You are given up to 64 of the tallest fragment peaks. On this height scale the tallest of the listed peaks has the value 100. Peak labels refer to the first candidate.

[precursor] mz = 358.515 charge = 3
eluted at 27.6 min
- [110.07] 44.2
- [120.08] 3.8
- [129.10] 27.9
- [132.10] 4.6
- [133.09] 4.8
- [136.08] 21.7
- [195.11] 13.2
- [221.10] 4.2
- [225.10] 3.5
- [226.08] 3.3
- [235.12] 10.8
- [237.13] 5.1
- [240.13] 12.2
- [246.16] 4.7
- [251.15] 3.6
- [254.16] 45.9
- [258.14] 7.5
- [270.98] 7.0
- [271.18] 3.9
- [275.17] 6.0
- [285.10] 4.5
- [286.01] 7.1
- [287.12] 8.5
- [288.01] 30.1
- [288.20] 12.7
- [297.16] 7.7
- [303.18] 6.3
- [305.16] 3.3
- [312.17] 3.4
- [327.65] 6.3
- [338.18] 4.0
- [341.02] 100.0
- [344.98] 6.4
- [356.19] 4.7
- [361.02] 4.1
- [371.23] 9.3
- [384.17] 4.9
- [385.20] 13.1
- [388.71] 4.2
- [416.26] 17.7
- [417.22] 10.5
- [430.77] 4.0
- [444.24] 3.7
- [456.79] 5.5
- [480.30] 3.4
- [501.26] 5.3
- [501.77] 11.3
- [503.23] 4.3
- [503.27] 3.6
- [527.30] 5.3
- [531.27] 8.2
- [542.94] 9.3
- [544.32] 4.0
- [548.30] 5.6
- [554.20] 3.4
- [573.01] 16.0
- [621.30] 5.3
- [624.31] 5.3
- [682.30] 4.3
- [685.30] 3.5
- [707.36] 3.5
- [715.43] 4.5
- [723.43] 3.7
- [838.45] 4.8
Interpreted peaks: 132.10 = y1 +L | 356.19 = y3 +HS | 503.23 = y4 +M(+15.99) | 258.14 = b2 +KE | 371.23 = b3 +I | 338.18 = y3-H2O | 685.30 = y6-H2O | 240.13 = b2-H2O | 110.07 = immonium H
Best match: KEIEAM(+15.99)HSL (fairly high, 90%)
Modified residues: oxidation on M6
Formula: C45H76N12O16S
Calculated monoisotopic mass: 1072.5223 Da
Explained intensity: 15%
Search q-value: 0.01
Organism: Homo sapiens
Observed mass: 1072.523 Da

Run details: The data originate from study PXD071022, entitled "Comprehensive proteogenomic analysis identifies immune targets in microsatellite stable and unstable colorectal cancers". Species: Homo sapiens. Experimental condition: material: primary tumor tissue (colon); clinical group: colorectal adenocarcinoma; extract: HLA class I peptides (W6/32 immunoprecipitation). Digestion: none; peptides measured without protease treatment. The mass spectrometer used for acquisition was Orbitrap Ascend.